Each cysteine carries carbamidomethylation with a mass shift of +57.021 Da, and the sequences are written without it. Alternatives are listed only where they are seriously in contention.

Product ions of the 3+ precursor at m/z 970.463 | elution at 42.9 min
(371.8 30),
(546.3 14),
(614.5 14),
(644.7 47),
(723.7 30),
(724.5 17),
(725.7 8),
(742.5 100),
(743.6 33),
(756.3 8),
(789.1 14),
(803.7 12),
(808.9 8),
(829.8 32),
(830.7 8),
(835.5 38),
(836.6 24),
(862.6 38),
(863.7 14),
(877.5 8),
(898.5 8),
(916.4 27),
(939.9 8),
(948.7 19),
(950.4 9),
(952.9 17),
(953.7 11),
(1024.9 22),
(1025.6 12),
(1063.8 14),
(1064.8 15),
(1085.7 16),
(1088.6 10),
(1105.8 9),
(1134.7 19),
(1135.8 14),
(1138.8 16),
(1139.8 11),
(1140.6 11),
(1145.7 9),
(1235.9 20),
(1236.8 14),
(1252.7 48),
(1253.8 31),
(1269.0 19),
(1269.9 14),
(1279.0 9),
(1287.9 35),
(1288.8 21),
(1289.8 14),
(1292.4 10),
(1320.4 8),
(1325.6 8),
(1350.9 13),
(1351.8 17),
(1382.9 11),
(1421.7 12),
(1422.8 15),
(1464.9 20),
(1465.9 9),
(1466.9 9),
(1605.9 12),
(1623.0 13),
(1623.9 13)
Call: VARFICDIYNPDGTPFEGDPRN(+0.98)NLK (20%); alternatively VARFICDIYNPDGTPFEGDPRNN(+0.98)LK (20%)
The peaks do not settle the modification site.
Neutral mass: 2908.367 Da
Annotated peaks (first sequence): {"371.8": "y6(2+)", "644.7": "y11(2+)", "723.7": "y13(2+)", "742.5": "y6", "743.6": "y6 iso1", "829.8": "y15(2+)", "862.6": "b7", "863.7": "b7 iso1", "1024.9": "y18(2+)", "1138.8": "b9", "1139.8": "b9 iso1", "1252.7": "b10", "1253.8": "b10 iso1", "1269.0": "b22(2+)", "1287.9": "y11", "1288.8": "y11 iso1", "1292.4": "y22(2+)", "1325.6": "b23(2+)", "1464.9": "b12", "1465.9": "b12 iso1", "1623.0": "b14", "1623.9": "b14 iso1"}

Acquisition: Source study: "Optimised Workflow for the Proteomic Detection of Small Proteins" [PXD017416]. Sample: Bacillus subtilis subsp. subtilis str. 168. Conditions of this sample: strain: 168 trp+; material: cells (intracellular proteins); extract: Lys-C digest; method: LTQ Orbitrap Elite, CID. Peptides were fragmented with CID. Fragment tolerance: 0.5 m/z.